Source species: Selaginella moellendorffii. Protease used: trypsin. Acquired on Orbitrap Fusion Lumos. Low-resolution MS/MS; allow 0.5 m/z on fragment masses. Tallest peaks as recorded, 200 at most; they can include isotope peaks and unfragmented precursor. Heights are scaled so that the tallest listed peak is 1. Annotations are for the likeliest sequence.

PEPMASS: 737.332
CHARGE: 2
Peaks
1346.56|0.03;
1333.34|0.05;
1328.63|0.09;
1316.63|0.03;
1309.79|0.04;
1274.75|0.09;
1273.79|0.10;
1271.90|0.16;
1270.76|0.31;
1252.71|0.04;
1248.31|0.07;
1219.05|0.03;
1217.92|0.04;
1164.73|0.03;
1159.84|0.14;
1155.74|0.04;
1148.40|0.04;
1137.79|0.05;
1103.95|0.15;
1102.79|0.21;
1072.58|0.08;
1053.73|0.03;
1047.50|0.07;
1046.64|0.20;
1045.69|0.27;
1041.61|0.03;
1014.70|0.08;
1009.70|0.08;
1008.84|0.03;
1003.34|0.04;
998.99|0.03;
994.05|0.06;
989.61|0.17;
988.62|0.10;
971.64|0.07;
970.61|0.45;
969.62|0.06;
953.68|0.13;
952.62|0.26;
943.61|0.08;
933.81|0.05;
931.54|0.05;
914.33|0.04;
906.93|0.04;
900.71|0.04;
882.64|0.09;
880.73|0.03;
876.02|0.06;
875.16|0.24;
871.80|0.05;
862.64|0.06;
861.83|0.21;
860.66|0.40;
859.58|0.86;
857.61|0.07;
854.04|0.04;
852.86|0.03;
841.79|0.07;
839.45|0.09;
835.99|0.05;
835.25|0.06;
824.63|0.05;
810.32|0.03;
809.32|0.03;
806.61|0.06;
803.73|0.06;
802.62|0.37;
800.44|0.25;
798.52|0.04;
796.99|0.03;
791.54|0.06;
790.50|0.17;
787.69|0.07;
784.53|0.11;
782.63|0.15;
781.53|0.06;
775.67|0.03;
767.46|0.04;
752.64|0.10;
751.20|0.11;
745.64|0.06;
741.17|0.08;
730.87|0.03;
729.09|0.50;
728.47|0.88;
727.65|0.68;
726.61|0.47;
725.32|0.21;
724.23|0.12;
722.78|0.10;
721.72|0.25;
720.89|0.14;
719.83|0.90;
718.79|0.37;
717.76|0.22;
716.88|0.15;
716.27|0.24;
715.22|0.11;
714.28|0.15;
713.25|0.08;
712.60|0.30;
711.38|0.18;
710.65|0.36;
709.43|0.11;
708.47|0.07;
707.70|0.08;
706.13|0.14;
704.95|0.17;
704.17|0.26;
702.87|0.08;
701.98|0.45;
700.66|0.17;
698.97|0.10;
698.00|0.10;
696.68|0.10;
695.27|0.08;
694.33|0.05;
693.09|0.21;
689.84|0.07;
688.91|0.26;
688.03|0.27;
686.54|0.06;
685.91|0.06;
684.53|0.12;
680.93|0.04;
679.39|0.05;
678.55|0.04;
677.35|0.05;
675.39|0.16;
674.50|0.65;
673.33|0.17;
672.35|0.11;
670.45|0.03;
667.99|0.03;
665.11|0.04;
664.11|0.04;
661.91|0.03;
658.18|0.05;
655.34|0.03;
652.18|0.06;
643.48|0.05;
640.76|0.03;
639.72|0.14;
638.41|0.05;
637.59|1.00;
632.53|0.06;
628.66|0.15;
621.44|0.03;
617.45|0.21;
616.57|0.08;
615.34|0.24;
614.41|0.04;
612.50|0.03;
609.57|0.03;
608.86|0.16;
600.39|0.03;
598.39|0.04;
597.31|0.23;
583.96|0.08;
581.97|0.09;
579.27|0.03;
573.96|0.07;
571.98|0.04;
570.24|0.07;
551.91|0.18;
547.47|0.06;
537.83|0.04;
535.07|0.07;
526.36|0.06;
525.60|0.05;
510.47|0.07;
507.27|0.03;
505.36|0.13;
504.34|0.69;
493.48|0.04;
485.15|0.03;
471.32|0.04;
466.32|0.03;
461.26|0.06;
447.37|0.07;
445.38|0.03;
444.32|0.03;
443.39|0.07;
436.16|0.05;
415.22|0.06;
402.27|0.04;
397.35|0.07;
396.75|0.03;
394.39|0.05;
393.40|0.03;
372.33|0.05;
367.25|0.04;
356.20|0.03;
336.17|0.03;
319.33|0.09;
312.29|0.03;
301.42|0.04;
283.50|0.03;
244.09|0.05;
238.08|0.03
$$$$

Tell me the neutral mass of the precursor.
1472.649 Da [(m/z − 1.00728) × 2].

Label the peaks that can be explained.
319.33 -> y(3); 447.37 -> y(4); 504.34 -> y(5); 617.45 -> y(6); 674.50 -> y(7); 802.62 -> y(9); 859.58 -> y(10); 988.62 -> y(11); 1045.69 -> y(12); 1102.79 -> y(13); 551.91 -> y(13)^2+; 1273.79 -> y(16); 637.59 -> y(16)^2+; 701.98 -> y(17)^2+; 372.33 -> b(5); 615.34 -> b(8); 672.35 -> b(9); 800.44 -> b(11); 970.61 -> b(13); 1155.74 -> b(15); 1270.76 -> b(16); 784.53 -> y(9)-18; 597.31 -> b(8)-18; 711.38 -> b(10)-18; 839.45 -> b(12)-18; 952.62 -> b(13)-18; 1252.71 -> b(16)-18; 728.47 -> parent-18^2+; 505.36 -> y(5) iso1; 598.39 -> b(8)-18 iso1; 675.39 -> y(7) iso1; 803.73 -> y(9) iso1; 860.66 -> y(10) iso1; 953.68 -> b(13)-18 iso1; 1046.64 -> y(12) iso1; 1103.95 -> y(13) iso1; 1271.90 -> b(16) iso1; 1274.75 -> y(16) iso1

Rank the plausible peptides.
AEGGGGGEGGAGLGQDGK
Conf.: 99%

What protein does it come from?
Uncharacterized protein (SELMODRAFT_451256, D8RDY1), residues 63 to 80.